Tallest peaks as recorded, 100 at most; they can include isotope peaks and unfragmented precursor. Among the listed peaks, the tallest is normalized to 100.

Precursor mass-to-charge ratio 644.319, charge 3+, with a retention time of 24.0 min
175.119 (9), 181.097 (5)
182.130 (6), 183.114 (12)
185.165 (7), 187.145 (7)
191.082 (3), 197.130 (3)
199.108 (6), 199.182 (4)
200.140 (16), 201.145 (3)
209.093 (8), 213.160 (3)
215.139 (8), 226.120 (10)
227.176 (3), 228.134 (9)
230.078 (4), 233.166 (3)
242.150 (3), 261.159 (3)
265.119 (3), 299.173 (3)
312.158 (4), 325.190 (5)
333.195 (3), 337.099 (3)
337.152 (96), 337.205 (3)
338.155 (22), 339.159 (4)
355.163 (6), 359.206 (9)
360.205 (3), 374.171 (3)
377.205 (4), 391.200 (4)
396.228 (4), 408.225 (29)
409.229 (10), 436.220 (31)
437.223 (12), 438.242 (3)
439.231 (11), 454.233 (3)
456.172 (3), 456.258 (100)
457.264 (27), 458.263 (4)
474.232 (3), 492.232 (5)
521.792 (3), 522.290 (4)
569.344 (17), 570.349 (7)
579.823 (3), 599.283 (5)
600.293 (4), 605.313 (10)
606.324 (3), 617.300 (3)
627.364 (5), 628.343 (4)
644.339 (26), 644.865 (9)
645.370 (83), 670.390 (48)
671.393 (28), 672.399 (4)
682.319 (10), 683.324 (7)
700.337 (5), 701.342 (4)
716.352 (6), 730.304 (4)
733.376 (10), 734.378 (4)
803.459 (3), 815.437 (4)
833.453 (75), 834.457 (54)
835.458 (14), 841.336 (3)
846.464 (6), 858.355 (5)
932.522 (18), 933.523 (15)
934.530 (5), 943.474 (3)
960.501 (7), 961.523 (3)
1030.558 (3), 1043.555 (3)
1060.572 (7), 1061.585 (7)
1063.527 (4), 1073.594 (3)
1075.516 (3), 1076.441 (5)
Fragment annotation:
y3 +TEK: 377.21
y4 +D: 492.23
y5 +L: 605.31
y6 +Q: 733.38
y7 +I: 846.46
y8 +N: 960.50
y9 +L: 1073.59
b2 +DN: 230.08
b6: 730.30
b7 +Q: 858.36
y6-NH3: 716.35
y8-NH3: 943.47
b7-NH3: 841.34
y6 isotope: 734.38
Suggested sequence: DNEKNEQLNIQLDTEK (prob. 0.90)
Mods: none
Cleavages seen: 9 of 15
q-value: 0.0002
Observed mass: 1929.935 Da
Order taken from the database: D1-N2, E3-E6, T14-K16
Probable second peptide in the scan: EPQVYTLPPSR/2 at m/z 643.84, with y1 175.12, b3 355.16, y3 359.21, b4 454.23, y4 456.26, y5 569.34, b5 617.30, y6 670.39, y7 833.45, y8 932.52

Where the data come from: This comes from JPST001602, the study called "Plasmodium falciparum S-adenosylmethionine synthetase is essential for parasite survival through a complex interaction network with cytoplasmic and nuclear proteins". The sample: organism: Plasmodium falciparum; strain: NF54; extract: streptavidin pull-down of biotinylated proteins; method: nanoLC-MS/MS Orbitrap Exploris 480 DDA positive mode. The protein sample was treated with trypsin for digestion. Fragmentation mode: HCD.